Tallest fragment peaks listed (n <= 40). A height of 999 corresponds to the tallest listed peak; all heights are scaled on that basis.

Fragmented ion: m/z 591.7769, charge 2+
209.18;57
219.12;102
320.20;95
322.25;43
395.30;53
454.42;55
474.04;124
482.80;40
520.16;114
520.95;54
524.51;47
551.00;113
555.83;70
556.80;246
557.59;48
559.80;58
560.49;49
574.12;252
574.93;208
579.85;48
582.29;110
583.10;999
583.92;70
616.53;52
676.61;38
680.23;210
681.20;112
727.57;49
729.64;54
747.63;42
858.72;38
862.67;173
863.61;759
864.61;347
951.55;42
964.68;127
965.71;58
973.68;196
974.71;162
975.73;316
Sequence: M[Oxidation]ATPELEYGR
Est. probability: 0.99
Molecular formula: C50H79N13O18S
Precursor mass error: +0.5 ppm
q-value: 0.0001
Precursor neutral mass: 1181.539 Da
Residues the ladder does not order: M1-A2, P4-L6, G9-R10
Matched peaks: 583.10 [precursor-18^2+], 863.61 [y7], 864.61 [y7 isotope], 964.68 [y8], 474.04 [y8-18^2+], 219.12 [b2], 320.20 [b3], 965.71 [y8 isotope], 395.30 [y3], 524.51 [y4], 951.55 [b8], 482.80 [y8^2+]

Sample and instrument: Source organism: Selaginella moellendorffii. Sample conditions: run type: fraction series; material: green tissue; extract: native protein extract, size exclusion chromatography; fraction: SEC fraction 20. The enzyme used for digestion was trypsin. Spectra from Orbitrap Fusion Lumos. Low-resolution MS/MS; allow 0.5 m/z on fragment masses.